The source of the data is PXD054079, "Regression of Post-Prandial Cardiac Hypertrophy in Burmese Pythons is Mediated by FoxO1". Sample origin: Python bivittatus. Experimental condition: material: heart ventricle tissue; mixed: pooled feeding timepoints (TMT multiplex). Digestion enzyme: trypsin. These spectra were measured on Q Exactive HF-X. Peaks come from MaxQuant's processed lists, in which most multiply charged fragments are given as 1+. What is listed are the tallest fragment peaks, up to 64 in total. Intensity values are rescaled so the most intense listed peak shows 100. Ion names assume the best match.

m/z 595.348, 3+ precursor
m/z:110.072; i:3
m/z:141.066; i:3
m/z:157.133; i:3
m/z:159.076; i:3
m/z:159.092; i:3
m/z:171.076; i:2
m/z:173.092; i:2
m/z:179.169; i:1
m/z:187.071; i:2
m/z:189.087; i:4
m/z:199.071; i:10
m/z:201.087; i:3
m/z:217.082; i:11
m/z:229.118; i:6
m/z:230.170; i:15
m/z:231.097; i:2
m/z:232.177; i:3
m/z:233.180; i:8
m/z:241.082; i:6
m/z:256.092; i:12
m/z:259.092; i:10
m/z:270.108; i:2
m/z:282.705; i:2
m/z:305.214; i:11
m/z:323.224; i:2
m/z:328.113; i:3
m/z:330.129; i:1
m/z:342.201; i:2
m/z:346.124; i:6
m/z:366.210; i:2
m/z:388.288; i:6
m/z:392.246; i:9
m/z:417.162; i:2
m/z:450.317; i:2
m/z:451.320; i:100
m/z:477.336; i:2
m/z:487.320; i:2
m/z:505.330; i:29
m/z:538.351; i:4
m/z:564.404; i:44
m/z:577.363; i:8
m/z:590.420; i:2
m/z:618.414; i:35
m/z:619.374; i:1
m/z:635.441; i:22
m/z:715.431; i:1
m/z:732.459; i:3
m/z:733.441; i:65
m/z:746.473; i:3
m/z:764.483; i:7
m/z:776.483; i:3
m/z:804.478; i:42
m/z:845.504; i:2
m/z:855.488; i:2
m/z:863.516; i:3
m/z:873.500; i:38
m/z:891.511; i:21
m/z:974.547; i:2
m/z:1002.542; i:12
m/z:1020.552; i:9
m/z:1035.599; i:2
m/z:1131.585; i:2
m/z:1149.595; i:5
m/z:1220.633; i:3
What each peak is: 141.066: int. AS-H2O; 159.076: int. AS; 173.092: int. EA-CO; 187.071: int. DA; 189.087: int. SE-CO; 199.071: int. SE-H2O; 201.087: int. EA; 217.082: int. SE; 229.118: int. LD; 231.097: int. EE-CO; 241.082: int. EE-H2O; 259.092: int. EE; 282.705: y2²⁺; 305.214: cleaved tag; 328.113: int. SEE-H2O; 330.129: int. EEA; 342.201: int. LLD; 346.124: int. SEE; 392.246: b1; 417.162: int. ASEE; 451.320: y1; 477.336: a2; 487.320: b2-H2O; 505.330: b2; 564.404: y2; 590.420: a3; 618.414: b3; 635.441: y3; 715.431: b4-H2O; 733.441: b4; 746.473: y4-H2O; 764.483: y4; 776.483: a5; 804.478: b5; 863.516: a6; 873.500: b6-H2O; 891.511: b6; 1002.542: b7-H2O; 1020.552: b7; 1131.585: b8-H2O; 1149.595: b8; 1220.633: b9
Hits: {"[TMTpro]-SLLDASEEAIK[TMTpro]": 0.99}
PTMs: a TMTpro tag on the N-terminus and a TMTpro tag on K11 | Formula: C66[13C]14H136N14[15N]4O26 | Bond coverage: 10 of 10